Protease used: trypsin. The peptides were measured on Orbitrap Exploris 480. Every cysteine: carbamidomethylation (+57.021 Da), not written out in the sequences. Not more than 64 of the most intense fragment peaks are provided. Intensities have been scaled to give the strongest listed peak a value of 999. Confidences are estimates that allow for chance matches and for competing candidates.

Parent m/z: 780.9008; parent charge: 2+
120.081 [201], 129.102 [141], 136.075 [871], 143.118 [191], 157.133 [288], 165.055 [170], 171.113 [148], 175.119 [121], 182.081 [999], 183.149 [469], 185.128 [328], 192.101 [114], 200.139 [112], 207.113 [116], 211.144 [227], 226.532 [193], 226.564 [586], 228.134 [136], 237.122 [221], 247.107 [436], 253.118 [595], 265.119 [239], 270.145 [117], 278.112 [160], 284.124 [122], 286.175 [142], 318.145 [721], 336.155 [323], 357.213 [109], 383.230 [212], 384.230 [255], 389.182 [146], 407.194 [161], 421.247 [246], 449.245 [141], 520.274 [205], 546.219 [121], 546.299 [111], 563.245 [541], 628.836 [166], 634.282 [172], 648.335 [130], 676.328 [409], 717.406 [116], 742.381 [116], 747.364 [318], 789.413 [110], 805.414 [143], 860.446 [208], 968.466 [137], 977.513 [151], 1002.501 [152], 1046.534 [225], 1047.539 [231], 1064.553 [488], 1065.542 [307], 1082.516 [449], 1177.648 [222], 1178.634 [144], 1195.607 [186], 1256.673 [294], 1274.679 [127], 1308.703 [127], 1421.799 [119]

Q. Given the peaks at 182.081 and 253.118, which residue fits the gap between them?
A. For a gap of 71.037, the match is alanine (A), with residue mass 71.037.

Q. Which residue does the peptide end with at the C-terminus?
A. The residue is tyrosine (Y).

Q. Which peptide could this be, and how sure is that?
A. YTAIAPTSYNILAY
Est. probability: 0.99
Alternatives: none found

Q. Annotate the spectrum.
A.
y1: 182.081
y2: 253.118
b2: 265.119
b3: 336.155
b4: 449.245
b5: 520.274
b8: 805.414
b9: 968.466
b10: 1082.516
b11: 1195.607
b12: 1308.703
b2-H2O: 247.107
b3-H2O: 318.145
a2: 237.122
a4: 421.247
int APT: 270.145
int TAI: 286.175
int TAIA: 357.213
int IAPT: 383.230
int PTSYN: 563.245
int PTSYNI: 676.328
imm Y: 136.075

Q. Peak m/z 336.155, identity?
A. Peak at m/z 336.155, assigned b3: the first 3 residues (YTA), charge 1+.